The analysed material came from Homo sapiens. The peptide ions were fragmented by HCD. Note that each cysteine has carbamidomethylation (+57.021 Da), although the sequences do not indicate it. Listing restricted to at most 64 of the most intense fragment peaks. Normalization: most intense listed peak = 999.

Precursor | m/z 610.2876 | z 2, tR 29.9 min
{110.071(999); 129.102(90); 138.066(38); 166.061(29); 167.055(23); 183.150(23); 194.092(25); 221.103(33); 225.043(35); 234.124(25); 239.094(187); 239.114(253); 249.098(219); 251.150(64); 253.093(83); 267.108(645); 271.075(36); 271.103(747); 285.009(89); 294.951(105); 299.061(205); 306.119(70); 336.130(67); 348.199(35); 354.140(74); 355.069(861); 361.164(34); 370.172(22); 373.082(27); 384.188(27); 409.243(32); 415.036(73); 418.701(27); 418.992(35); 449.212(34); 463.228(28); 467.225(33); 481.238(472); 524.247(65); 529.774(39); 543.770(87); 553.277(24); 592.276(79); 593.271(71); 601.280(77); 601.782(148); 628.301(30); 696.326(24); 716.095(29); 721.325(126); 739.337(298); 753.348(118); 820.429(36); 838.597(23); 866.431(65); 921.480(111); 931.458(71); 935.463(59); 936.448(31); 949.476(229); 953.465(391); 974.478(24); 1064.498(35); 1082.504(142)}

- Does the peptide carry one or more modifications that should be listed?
  No, none.

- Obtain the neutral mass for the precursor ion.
  The expression (m/z − 1.00728) × 2 evaluates to 1218.561 Da.

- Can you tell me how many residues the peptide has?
  Residue count: 11.

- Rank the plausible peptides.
  HESLGSQPLHD
Estimated probability: 0.99
Lower-ranked matches: n/a

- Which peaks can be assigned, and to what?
  271.103,y2+ +HD
384.188,y3+ +L
481.238,y4+ +P
696.326,y6+ +SQ
753.348,y7+ +G
866.431,y8+ +L
953.465,y9+ +S
1082.504,y10+ +E
267.108,b2+ +HE
354.140,b3+ +S
467.225,b4+ +L
524.247,b5+ +G
739.337,b7+ +SQ
370.172,b7++
418.701,b8++ +P
949.476,b9+ +L
543.770,b10++ +H
253.093,y2-H2O+
463.228,y4-H2O+
592.276,y5-NH3+
935.463,y9-H2O+
936.448,y9-NH3+
1064.498,y10-H2O+
249.098,b2-H2O+
336.130,b3-H2O+
449.212,b4-H2O+
593.271,b6-H2O+
721.325,b7-H2O+
361.164,b7-H2O++
931.458,b9-H2O+
239.114,a2+
921.480,a9+
601.280,prec-H2O++
601.782,prec-NH3++
251.150,int. LH
110.071,imm. H

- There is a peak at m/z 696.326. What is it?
  Ion: y6+. m/z: 696.326. Corresponds to the last 6 residues (SQPLHD), charge 1+.

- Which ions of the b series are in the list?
  b2, b3, b4, b5, b7, b8, b9 and b10.

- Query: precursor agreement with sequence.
  The calculated m/z is 610.2887, so the error is -1.9 ppm.